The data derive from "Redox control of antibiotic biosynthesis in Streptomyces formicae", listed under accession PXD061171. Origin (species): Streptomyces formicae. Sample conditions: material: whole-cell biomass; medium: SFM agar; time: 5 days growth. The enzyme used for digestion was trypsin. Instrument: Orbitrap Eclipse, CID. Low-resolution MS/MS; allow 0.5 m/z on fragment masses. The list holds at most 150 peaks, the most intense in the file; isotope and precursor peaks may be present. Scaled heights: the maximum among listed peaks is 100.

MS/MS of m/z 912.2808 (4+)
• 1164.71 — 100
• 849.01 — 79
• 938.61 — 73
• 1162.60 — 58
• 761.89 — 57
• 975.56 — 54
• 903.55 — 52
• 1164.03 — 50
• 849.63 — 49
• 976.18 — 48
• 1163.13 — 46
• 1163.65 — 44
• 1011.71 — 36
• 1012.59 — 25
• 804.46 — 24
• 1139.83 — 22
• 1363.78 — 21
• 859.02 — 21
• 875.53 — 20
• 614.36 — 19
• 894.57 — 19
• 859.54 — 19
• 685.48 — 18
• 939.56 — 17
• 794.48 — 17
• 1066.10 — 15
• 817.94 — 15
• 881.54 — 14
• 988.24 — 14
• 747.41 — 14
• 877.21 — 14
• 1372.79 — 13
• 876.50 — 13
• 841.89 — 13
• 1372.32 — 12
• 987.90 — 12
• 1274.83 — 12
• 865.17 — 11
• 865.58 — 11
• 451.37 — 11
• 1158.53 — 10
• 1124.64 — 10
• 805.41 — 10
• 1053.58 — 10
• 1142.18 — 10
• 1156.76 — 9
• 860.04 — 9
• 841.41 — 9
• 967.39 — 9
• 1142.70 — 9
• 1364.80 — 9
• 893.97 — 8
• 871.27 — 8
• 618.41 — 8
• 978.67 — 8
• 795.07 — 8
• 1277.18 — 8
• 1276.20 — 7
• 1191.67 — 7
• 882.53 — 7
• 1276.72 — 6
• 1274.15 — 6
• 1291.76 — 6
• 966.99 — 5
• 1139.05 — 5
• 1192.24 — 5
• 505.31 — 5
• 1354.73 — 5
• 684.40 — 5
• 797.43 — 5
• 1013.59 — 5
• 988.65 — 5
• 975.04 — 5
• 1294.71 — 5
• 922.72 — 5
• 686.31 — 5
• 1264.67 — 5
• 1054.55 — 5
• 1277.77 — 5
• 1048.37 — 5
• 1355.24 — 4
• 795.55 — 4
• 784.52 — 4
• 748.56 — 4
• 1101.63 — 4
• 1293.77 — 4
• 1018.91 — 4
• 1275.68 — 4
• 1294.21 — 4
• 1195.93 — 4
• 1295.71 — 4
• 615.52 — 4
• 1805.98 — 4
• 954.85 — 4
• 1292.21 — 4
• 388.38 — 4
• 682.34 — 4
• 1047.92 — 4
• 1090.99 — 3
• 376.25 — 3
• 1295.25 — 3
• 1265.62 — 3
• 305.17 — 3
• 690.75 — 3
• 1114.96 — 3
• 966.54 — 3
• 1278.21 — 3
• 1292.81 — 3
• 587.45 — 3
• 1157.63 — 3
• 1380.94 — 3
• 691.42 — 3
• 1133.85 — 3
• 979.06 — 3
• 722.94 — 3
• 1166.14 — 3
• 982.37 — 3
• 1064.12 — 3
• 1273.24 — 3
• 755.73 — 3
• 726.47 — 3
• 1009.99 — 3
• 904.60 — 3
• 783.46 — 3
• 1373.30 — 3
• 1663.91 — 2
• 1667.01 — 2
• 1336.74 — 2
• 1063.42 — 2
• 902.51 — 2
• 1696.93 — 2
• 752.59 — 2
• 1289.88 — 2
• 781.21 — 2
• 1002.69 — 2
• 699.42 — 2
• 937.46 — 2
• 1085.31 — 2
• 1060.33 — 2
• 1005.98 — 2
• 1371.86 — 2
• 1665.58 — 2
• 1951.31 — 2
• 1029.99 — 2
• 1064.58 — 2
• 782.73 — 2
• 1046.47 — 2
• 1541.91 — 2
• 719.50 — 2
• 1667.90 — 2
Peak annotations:
* 376.25 = b1
* 451.37 = y1
* 505.31 = b2
* 614.36 = y2
* 615.52 = y2+i
* 618.41 = b3
* 685.48 = y3
* 686.31 = y3+i
* 747.41 = b4
* 748.56 = b4+i
* 761.89 = b13^3
* 784.52 = y4
* 794.48 = b14^3
* 804.46 = b5
* 805.41 = b5+i
* 817.94 = b15^3
* 841.89 = b16^3
* 849.01 = b10^2
* 865.17 = b17^3
* 875.53 = a6
* 881.54 = y5
* 882.53 = y5+i
* 903.55 = b6
* 904.60 = b6+i
* 938.61 = y6
* 939.56 = y6+i
* 975.56 = y14^2
* 988.24 = b21^3
* 1011.71 = b22^3
* 1053.58 = y7
* 1054.55 = y7+i
* 1066.10 = b23^3
* 1101.63 = b8
* 1124.64 = y8
* 1142.18 = b13^2
* 1264.67 = b9
* 1265.62 = b9+i
* 1273.24 = y16^2
* 1363.78 = y11
* 1364.80 = y11+i
* 1372.79 = y18^2
* 1696.93 = b10
Top hit: (tmtpro)-AELEGVPTYK(tmtpro)PGK(tmtpro)PAAADGPVAYK(tmtpro)
Reliability: 99%
Mods: a TMTpro tag on the N-terminus, a TMTpro tag on K10, a TMTpro tag on K13 and a TMTpro tag on K24; Formula: C143[13C]28H273N31[15N]8O46; Theoretical neutral mass: 3645.0924 Da; Error: +0.5 ppm; Bond coverage: 20 of 23; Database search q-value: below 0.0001; Protein: Aromatic amino acid aminotransferase (pat, A0A291QBL9); Protein's organism: Streptomyces formicae; Observed mass: 3645.094 Da; Residues whose order the peaks leave open: P7-T8, P11-K13